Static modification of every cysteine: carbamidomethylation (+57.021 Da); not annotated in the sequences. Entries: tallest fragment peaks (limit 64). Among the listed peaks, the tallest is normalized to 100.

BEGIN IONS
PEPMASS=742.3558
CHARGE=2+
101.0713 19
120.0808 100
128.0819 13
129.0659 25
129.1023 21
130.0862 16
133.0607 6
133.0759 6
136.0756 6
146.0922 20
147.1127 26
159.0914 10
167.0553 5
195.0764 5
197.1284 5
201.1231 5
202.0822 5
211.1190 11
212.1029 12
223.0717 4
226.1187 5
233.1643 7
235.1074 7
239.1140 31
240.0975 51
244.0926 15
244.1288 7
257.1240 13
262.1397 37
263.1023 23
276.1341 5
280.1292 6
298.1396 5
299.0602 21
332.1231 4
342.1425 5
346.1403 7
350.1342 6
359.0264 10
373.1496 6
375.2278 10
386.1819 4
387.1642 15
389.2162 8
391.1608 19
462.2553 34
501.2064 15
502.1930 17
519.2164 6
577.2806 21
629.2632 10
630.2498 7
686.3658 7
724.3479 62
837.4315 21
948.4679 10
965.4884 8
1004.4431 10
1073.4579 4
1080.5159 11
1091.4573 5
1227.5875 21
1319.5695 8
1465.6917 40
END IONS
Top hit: QQFDQLFDSLDK, 0.99
Mass error: -1.4 ppm
Share of listed intensity explained: 72%
Cleavages seen: 10 of 11
Source protein: Ede1 protein (DASC09_058940, A0AAV5QWL4)
Residues: 332-343
Observed mass: 1482.697 Da
Order not fixed by the main ion series: none
Identified fragments:
ion	m/z
imm F	120.0808
y6	724.3479
b2-NH3	240.0975
y2	262.1397
y4	462.2553
b2-H2O	239.1140
y1	147.1127
internal FD	263.1023
y7	837.4315
y1-H2O	129.1023
y5	577.2806
y10	1227.5875
internal QFD	391.1608
a1	101.0713
b4-NH3	502.1930
y1-NH3	130.0862
b3-NH3	387.1642
internal DQ	244.0926
b4-H2O	501.2064
b2	257.1240
y9	1080.5159
b5-H2O	629.2632
b8-H2O	1004.4431
y3	375.2278
y8-NH3	948.4679
y8	965.4884
internal QLF	389.2162
b5-NH3	630.2498
y2-H2O	244.1288
internal FD-CO	235.1074
internal FDS	350.1342
b4	519.2164
internal SL	201.1231
internal QF	276.1341
internal FDS-H2O	332.1231
b3-H2O	386.1819

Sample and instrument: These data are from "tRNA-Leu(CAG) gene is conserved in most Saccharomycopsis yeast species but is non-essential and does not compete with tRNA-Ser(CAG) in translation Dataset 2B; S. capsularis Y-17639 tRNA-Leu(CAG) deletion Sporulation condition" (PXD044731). This sample is of Saccharomycopsis capsularis origin. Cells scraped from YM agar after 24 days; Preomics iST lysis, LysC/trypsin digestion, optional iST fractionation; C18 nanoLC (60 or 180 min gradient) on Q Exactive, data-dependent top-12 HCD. Sample details: strain: NRRL Y-17639; genotype: tRNA-Leu(CAG) deletion; material: cells; treatment: sporulation condition; medium: YM agar; time: 24 days at 25 °C. The enzyme used for digestion was trypsin. For these measurements the instrument was Q Exactive. Fragment peaks have been charge-reduced to 1+ wherever their charge could be determined.